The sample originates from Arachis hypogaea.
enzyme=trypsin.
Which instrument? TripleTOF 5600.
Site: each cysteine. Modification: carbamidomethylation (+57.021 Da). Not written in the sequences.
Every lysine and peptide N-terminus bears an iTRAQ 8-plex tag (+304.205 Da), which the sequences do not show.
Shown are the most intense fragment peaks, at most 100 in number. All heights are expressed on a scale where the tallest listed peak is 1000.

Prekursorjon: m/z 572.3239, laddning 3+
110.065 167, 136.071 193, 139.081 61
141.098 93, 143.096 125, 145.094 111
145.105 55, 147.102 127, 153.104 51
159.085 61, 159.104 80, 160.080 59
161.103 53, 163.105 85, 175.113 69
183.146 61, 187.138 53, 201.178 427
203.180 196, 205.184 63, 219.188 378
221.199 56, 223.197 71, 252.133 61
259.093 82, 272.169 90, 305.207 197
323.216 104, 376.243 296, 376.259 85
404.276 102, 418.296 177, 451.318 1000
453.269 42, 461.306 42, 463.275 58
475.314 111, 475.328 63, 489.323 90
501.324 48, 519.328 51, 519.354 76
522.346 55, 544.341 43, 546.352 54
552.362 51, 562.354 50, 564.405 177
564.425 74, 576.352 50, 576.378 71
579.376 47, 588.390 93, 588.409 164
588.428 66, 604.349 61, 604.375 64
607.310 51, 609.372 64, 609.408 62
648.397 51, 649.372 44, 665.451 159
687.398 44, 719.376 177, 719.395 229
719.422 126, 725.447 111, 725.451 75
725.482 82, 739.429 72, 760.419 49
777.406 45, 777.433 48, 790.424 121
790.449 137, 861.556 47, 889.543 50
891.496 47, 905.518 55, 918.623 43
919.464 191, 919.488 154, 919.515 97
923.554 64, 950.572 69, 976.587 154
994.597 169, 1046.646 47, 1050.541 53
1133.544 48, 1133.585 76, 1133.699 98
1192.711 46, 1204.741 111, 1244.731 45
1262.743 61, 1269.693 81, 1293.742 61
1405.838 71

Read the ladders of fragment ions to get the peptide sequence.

The uncharged mass of the precursor at m/z 572.3239 (3+) is 1713.950 Da.

We read the y series from the C-terminus, starting from water plus a proton (19.018):
y1 451.318: +432.300 = K(+304.21)
y2 564.405: +113.087 = L/I
y3 665.451: +101.046 = T
Beyond the last y ion, up to the whole peptide (MH+): 1049.51 = a stretch that the mass alone does not identify

b fragments, read from the N-terminus, starting with one proton (1.007):
b1 376.243: +375.236 = A with the terminal +304.21
b3 604.349: +228.106 = a gap consistent with D + L/I, or E + V, or M + P
b4 719.395: +115.046 = D
b5 790.424: +71.029 = A
b6 919.464: +129.040 = E

Given the precursor mass, the b ion at 919.464 and the y ion at 665.451 break bonds that are 131.05 apart: M

So far the sequence reads A[228.106]DAEMTLK, with masses in place of the unread parts. Any L could be I.

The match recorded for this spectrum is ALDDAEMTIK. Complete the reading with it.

LD weighs 228.111, for the gap of 228.106.
Whole peptide: calculated 1713.943 Da, measured 1713.950.

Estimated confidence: almost certain, 99%
Explained peaks:
b(1) 376.243
y(1) 451.318
y(5)++ 463.275
y(2) 564.405
b(3) 604.349
y(3) 665.451
b(4) 719.395
b(5) 790.424
b(6) 919.464
b(8)-H2O 1133.544